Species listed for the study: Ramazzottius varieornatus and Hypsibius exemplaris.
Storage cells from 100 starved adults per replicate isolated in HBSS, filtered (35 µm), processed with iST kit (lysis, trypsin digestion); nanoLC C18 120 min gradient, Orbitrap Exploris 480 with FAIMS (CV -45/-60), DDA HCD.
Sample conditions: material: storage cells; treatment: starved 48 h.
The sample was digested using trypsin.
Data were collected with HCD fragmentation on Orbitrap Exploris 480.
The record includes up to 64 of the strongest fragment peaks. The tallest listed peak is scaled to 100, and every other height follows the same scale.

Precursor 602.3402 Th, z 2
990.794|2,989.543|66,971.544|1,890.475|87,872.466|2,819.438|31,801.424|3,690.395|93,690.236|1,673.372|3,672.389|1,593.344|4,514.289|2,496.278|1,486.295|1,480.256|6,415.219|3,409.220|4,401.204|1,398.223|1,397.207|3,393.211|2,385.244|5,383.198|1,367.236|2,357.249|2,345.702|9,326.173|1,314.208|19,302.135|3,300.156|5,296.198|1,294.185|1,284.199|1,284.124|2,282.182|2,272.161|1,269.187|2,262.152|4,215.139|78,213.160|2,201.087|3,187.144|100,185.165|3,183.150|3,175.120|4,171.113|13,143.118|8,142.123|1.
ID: TLVAEPIAFSR
Assignment confidence: 99%
Modified residues: none
Theoretical neutral mass: 1202.6659 Da
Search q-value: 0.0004
Protein: Vitellogenin-6 (BV898_04117, A0A1W0X3L9)
Residues: 1785-1795
Observed mass: 1202.666 Da
Order not shown by the fragments: T1-L2
Annotated peaks: {"175.12": "y1", "262.15": "y2", "409.22": "y3", "480.26": "y4", "593.34": "y5", "690.40": "y6", "345.70": "y6++", "819.44": "y7", "890.48": "y8", "989.54": "y9", "215.14": "b2", "314.21": "b3", "385.24": "b4", "514.29": "b5", "672.39": "y6-H2O", "673.37": "y6-NH3", "801.42": "y7-H2O", "872.47": "y8-H2O", "296.20": "b3-H2O", "367.24": "b4-H2O", "496.28": "b5-H2O", "187.14": "a2", "357.25": "a4", "486.30": "a5", "143.12": "int VA-CO", "171.11": "int VA", "185.17": "int LV-CO", "201.09": "int AE", "213.16": "int LV", "282.18": "int PIA", "284.20": "int LVA", "300.16": "int VAE", "397.21": "int VAEP"}